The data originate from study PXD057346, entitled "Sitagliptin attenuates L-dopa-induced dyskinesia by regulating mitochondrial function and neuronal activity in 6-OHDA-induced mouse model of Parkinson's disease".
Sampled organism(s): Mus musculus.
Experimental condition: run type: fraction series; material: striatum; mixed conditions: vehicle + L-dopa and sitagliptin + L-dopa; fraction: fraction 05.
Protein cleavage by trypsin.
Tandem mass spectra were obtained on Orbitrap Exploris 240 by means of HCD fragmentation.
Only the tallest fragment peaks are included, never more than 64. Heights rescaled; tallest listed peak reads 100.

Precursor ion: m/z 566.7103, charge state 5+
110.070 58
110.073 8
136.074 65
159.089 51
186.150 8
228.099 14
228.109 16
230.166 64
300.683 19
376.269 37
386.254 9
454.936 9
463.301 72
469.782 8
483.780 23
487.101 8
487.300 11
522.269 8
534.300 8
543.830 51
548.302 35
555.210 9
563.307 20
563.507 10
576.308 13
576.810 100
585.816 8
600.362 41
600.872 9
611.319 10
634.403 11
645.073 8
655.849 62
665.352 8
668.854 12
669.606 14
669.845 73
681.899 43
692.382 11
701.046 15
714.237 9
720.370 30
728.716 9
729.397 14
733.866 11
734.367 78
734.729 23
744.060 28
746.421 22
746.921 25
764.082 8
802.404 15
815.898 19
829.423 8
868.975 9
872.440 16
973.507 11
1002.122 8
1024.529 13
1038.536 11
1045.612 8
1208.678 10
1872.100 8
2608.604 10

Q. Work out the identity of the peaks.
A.
376.269: y1
463.301: y2
600.362: y3
300.683: y3^2
729.397: y4
543.830: y5^2
681.899: y7^2
454.936: y7^3
746.421: y8^2
522.269: b2
483.780: b4^2
548.302: b5^2
576.810: b6^2
669.845: b7^2
734.367: b8^2
815.898: b9^2
872.440: b10^2
701.046: b11^3
744.060: b12^3
563.307: p-NH3^5
487.300: internal K(+229.16)E
634.403: internal YLK(+229.16)
110.070: immonium H
136.074: immonium Y
159.089: immonium W
230.166: whole tag
563.507: p-NH3^5 isotope
746.921: y8^2 isotope

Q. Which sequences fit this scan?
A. (+229.16)-EYSK(+229.16)EGWEYLK(+229.16)EHSK(+229.16), probability 0.99

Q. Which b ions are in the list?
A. b2, b4, b5, b6, b7, b8, b9, b10, b11 and b12.

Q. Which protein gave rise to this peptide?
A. MICOS complex subunit MIC13 (Micos13, Q8R404), residues 105 to 119.